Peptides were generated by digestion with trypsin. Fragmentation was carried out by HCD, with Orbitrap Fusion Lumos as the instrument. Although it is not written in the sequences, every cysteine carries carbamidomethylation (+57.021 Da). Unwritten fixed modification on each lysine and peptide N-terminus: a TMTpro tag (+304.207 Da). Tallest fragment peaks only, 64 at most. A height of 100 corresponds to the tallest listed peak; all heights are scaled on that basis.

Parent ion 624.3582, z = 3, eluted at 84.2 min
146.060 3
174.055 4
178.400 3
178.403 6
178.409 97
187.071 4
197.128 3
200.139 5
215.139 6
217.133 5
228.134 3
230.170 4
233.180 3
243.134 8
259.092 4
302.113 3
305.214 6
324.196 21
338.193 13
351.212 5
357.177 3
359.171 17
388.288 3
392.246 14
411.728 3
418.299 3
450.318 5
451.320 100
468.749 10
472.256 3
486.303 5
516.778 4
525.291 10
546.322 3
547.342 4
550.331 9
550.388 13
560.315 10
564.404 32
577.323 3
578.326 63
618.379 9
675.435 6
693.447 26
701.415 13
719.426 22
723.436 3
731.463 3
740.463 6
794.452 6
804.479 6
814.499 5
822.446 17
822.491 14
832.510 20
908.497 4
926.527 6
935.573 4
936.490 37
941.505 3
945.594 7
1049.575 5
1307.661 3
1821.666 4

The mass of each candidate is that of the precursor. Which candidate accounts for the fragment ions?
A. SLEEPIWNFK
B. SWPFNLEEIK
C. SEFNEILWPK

Which one? B, SWPFNLEEIK.

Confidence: almost certain, 99%
Ion assignments: y1 at 451.32; y2 at 564.40; y3 at 693.45; y4 at 822.49; y5 at 935.57; b1 at 392.25; b2 at 578.33; b4 at 822.45; b5 at 936.49; b6 at 1049.58; b8 at 1307.66; y3-H2O at 675.44; y4-H2O at 804.48; b2-H2O at 560.32; a2 at 550.33; a4 at 794.45; a5 at 908.50; NL-CO internal at 200.14; LE-CO internal at 215.14; NL internal at 228.13; LE internal at 243.13; EE internal at 259.09; NLE internal at 357.18; PFN internal at 359.17; PFNL internal at 472.26; tag ion at 305.21